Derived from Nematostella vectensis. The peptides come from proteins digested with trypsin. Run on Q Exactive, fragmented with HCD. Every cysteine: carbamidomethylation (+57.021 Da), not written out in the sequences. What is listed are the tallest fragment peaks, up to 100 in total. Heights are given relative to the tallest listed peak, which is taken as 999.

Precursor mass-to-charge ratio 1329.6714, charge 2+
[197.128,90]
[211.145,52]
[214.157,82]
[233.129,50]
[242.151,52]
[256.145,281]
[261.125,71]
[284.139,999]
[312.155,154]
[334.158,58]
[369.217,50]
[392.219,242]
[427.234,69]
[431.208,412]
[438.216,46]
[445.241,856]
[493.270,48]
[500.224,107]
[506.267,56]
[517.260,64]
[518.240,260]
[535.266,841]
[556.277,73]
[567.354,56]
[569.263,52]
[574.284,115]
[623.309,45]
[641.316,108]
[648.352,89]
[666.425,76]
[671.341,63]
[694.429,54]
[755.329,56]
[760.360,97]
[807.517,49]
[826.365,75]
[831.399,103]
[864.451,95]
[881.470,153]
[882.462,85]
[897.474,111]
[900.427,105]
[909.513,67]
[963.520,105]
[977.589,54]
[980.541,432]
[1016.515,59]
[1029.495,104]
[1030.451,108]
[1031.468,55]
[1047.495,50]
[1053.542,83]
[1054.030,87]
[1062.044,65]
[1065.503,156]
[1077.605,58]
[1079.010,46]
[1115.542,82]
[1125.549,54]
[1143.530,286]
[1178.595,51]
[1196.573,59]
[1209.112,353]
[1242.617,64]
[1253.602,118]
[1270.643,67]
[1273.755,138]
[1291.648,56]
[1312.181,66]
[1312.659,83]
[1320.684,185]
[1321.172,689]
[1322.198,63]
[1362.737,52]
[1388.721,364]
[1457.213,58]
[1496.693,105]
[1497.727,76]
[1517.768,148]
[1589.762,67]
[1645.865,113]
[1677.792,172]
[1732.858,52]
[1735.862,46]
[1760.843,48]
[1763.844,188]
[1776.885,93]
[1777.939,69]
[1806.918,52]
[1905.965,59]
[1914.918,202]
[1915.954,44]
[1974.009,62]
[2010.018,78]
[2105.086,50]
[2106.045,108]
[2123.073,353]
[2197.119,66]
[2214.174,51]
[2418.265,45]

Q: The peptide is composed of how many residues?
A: Its length is 24 residues.

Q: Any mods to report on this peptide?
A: Negative.

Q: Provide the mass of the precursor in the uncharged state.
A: First m/z − 1.00728, then × 2: 2657.328 Da.

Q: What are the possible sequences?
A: QIPVDSLEMKEPIISFAWEPGGSK, 0.90

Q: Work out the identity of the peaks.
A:
214.157  a2
242.151  b2
312.155  internal PVD
427.234  y5-H2O
445.241  y5
556.277  y6-H2O
574.284  y6
623.309  b6-NH3
641.316  internal PVDSLE
760.360  y7
831.399  y8
864.451  b8-H2O
882.462  b8
1047.495  y10-H2O
1053.542  y19++
1065.503  y10
1178.595  y11
1209.112  y22++
1253.602  b11-NH3
1270.643  b11
1291.648  y12
1320.684  prec-H2O++
1321.172  prec-NH3++
1388.721  y13
1517.768  y14
1645.865  y15
1776.885  y16
1905.965  y17
2106.045  y19
2197.119  b19-NH3

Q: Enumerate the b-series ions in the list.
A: b2, b8 and b11.

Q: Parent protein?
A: RRM domain-containing protein (NEMVEDRAFT_v1g113484, A7SCN6), residues 387 to 410.

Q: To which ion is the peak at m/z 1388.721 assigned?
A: The signal at m/z 1388.721 is annotated y13: the last 13 residues (PIISFAWEPGGSK), charge 1+.

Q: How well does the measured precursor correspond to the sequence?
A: With a calculated m/z of 1329.6778, the error comes to -4.8 ppm.